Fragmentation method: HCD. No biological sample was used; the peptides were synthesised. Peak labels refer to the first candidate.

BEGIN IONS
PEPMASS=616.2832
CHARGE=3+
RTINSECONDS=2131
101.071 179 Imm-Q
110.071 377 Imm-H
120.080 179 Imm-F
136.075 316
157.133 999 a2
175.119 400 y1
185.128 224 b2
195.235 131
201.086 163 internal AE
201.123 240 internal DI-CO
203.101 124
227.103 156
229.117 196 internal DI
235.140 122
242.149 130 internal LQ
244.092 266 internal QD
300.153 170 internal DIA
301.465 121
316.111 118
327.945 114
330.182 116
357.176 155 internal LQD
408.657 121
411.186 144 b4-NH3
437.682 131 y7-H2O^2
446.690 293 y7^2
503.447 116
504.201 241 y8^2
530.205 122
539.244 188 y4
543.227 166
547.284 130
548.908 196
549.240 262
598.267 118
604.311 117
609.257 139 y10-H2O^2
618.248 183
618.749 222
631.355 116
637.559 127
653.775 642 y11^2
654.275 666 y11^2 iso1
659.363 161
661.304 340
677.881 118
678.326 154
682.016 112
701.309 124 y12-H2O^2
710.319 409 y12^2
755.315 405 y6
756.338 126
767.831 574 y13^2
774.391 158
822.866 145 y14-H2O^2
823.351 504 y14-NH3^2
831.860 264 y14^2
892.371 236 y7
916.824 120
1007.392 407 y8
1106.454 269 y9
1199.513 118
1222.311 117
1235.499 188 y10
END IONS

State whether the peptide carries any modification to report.
Yes, the following: carbamidomethylation on C14.

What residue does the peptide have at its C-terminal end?
R (arginine).

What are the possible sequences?
ALQDIAEVDHSEGC(+57.02)FR - almost certain